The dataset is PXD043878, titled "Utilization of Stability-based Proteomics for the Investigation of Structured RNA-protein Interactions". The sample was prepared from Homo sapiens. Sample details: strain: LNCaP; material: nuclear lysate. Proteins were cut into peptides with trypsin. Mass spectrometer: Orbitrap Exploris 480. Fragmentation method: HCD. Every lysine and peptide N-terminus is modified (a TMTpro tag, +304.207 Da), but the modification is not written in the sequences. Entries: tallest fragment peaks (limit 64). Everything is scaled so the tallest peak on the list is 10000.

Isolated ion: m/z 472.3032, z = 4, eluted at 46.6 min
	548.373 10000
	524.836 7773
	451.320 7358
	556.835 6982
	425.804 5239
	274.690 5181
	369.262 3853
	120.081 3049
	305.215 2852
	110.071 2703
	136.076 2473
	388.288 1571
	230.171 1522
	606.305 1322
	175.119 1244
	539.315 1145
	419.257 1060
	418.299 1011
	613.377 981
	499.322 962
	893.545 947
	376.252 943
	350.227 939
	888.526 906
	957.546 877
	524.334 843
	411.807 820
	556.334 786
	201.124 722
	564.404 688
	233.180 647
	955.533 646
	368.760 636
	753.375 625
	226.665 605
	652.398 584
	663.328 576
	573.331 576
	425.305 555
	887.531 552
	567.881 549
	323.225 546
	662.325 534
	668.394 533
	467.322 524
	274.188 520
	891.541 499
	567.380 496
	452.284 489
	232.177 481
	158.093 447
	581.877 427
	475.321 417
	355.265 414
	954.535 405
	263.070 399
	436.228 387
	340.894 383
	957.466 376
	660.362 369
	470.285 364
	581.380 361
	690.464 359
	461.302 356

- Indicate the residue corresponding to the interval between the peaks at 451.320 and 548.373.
  A gap of 97.053 fits proline (P), residue mass 97.053.

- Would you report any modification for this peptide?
  Yes, list oxidation on M3.

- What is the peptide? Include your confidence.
  KLM[+15.9949]DLLPK
Confidence: 99%
Lower-ranked matches: none in contention

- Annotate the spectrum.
  * 263.070 = M[+15.9949]D internal
* 274.690 = y2^2
* 305.215 = cleaved tag
* 369.262 = b1^2
* 425.804 = b2^2
* 451.320 = y1
* 499.322 = b3^2
* 548.373 = y2
* 556.835 = b4^2
* 613.377 = b5^2

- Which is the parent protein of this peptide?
  Cleavage and polyadenylation specificity factor subunit 6 (CPSF6, Q16630), residues 139 to 146.

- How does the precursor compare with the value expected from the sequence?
  Referenced to the computed m/z of 472.3046, the error is -2.9 ppm.